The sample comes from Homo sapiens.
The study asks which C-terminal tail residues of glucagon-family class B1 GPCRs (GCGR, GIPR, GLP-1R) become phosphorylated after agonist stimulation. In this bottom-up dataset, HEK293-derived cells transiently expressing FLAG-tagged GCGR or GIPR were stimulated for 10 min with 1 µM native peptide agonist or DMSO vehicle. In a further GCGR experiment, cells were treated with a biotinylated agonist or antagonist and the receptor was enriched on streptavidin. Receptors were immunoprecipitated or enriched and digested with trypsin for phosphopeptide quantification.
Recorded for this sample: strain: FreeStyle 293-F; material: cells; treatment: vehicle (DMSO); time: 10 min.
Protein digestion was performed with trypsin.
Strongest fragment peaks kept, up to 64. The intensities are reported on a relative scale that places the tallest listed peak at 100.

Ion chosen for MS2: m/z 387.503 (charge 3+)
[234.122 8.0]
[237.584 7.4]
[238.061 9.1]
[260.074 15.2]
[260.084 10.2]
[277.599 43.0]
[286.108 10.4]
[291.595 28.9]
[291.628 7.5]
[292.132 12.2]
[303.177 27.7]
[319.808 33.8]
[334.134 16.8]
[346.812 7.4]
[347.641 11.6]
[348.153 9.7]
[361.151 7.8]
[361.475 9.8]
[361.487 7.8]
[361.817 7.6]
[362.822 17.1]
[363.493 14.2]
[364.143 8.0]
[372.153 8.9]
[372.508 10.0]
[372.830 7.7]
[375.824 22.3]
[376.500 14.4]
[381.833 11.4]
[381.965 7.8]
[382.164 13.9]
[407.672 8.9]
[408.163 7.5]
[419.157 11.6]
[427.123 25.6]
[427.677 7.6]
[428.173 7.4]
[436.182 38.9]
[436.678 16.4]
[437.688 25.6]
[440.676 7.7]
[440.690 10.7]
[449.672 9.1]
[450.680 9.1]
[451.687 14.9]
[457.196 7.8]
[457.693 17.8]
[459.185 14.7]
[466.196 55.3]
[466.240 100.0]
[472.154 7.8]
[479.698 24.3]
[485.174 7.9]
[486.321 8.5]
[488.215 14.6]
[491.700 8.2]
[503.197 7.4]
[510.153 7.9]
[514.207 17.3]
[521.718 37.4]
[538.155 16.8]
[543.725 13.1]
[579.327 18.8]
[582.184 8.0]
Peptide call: GQTAGELYQR plus a calcium ion in place of two protons (+37.947 Da), site not determined
Match probability: 90%
Close rivals: n/a
Source protein: Gastric inhibitory polypeptide receptor (GIPR, P48546)
Protein positions: 29-38
Taxon: Homo sapiens
Neutral mass: 1159.487 Da
Ions assigned:
mz,ion
292.132,y7+++
303.177,y2
381.833,precursor-NH3+++
382.164,precursor-NH3+++ isotope
437.688,y7++
466.240,y3
479.698,y8-NH3++
488.215,y8++
543.725,y9-NH3++
579.327,y4
582.184,b6